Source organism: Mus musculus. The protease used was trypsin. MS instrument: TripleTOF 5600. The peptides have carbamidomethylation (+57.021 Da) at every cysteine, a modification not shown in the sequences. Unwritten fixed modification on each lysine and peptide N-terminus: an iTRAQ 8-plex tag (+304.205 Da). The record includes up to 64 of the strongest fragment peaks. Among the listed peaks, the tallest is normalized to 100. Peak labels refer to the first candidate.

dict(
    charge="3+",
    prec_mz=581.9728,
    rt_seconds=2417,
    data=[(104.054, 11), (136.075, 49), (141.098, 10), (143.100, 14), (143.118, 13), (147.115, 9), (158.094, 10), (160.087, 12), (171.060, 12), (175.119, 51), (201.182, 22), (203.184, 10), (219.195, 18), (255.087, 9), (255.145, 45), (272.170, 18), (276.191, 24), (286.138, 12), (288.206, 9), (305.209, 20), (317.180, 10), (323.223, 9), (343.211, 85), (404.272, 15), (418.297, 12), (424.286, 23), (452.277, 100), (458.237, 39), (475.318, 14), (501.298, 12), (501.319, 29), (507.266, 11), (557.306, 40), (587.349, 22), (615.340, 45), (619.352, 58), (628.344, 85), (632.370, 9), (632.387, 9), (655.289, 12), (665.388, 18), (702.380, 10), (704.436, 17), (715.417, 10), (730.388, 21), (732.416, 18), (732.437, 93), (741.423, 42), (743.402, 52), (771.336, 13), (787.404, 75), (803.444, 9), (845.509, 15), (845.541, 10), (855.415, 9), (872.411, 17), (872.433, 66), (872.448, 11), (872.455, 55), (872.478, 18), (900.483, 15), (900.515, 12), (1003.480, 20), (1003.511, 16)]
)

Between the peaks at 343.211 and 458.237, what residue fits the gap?
The gap amounts to 115.026; the matching residue is aspartate (D) at residue mass 115.027.

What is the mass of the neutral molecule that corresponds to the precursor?
Neutral mass = 3 × (m/z − 1.00728) = 1742.897 Da.

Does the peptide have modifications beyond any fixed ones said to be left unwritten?
No, none.

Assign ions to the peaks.
y1	175.12
y2	272.17
y3	343.21
y4	458.24
y5	557.31
y6	628.34
y7	741.42
y8	872.46
b1	452.28
b2	615.34
b3	743.40
b4	872.45
b5	1003.48
y1-NH3	158.09
y2-NH3	255.15
b4-NH3	855.42
a1	424.29
a2	587.35
a3	715.42
int AVD	286.14
immonium M	104.05
immonium Y	136.08
cleaved tag	305.21

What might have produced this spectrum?
#1 FYQEMLAVDAPR (prob. 0.99)

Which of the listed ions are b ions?
b1, b2, b3, b4 and b5.

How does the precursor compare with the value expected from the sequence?
Calculated m/z 581.9729 implies an error of -0.2 ppm.

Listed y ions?
y1, y2, y3, y4, y5, y6, y7 and y8.